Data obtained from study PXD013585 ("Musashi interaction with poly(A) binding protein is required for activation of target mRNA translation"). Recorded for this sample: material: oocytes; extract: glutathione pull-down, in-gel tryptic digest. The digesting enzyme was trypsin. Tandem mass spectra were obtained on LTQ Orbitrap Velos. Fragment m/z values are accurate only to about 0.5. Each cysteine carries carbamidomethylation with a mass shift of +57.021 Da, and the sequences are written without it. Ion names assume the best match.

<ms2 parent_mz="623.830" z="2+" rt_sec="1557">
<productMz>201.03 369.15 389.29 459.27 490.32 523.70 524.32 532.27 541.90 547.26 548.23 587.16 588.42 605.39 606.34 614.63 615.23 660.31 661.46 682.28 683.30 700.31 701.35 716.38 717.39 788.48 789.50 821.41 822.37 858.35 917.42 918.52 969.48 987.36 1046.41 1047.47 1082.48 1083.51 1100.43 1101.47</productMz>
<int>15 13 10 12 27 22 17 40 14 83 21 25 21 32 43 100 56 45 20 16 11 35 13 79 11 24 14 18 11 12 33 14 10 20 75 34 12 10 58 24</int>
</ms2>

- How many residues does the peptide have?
  11 residues in total.

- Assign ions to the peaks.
  201.03,b2
389.29,y3
459.27,b4 or y8++
490.32,y4
523.70,y9++
547.26,y5
548.23,y5 iso1
587.16,b5
614.63,p-H2O++
660.31,y6
661.46,y6 iso1
682.28,b6-H2O
700.31,b6
701.35,b6 iso1
788.48,y7
789.50,y7 iso1
858.35,b8
917.42,y8
918.52,y8 iso1
987.36,b9
1046.41,y9
1047.47,y9 iso1
1082.48,b10-H2O
1083.51,b10-H2O iso1
1100.43,b10
1101.47,b10 iso1

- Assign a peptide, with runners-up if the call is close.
  SIEEQLGTEIK
Assignment confidence: strong
Competing matches: EELSELASQIK, very weak
Another sequence also explains some of the peaks.

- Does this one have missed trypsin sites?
  No missed sites.

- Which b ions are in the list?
  b2, b5, b6, b8, b9 and b10.

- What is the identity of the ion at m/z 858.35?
  For m/z 858.35, the assignment is b8: the first 8 residues (SIEEQLGT), charge 1+.